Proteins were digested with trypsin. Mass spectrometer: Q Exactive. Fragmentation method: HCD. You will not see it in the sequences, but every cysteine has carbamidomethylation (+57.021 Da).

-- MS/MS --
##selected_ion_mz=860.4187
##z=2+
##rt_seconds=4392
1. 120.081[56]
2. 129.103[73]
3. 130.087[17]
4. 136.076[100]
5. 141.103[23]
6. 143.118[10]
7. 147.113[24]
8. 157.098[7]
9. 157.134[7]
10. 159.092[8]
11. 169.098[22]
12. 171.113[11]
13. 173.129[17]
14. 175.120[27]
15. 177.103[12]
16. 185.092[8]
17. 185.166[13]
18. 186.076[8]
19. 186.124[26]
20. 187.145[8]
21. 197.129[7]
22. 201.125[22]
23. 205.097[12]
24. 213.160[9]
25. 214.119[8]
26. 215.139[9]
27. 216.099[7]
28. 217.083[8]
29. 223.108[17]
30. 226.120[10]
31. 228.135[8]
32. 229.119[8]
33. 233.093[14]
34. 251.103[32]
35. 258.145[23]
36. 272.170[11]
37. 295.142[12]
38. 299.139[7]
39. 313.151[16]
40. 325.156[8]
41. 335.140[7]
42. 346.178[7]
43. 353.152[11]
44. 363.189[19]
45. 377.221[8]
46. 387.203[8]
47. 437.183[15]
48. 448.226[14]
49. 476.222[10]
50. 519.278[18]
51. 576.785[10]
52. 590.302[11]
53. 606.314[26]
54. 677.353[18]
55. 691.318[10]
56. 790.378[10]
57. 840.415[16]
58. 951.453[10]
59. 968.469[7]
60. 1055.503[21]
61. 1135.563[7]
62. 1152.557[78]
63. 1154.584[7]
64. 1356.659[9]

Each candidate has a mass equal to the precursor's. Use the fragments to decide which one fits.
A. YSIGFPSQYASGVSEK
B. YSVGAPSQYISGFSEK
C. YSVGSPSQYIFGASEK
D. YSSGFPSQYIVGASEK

A: YSIGFPSQYASGVSEK.

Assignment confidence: 99%
Fragment assignments: 136.076 -> immonium Y | 1152.557 -> y(11)+ | 129.103 -> y(1)-H2O+ | 120.081 -> immonium F | 251.103 -> b(2)+ | 606.314 -> y(6)+ | 147.113 -> y(1)+ | 258.145 -> y(2)-H2O+ | 201.125 -> int(SI) | 1055.503 -> y(10)+ | 363.189 -> y(3)+ | 677.353 -> y(7)+ | 519.278 -> y(5)+ | 223.108 -> a(2)+ | 173.129 -> int(SI-CO) | 130.087 -> y(1)-NH3+ | 840.415 -> y(8)+ | 313.151 -> int(PSQ) | 233.093 -> b(2)-H2O+ | 295.142 -> int(PSQ-H2O) | 177.103 -> int(GF-CO) | 205.097 -> int(GF) | 171.113 -> int(IG) | 143.118 -> int(IG-CO) | 951.453 -> y(9)-NH3+ | 576.785 -> y(11)++ | 476.222 -> y(9)-NH3++ | 1356.659 -> y(13)+ | 185.092 -> int(PS) | 217.083 -> int(SE) | 216.099 -> int(SQ) | 968.469 -> y(9)+ | 346.178 -> b(3)-H2O+ | 157.098 -> int(GV)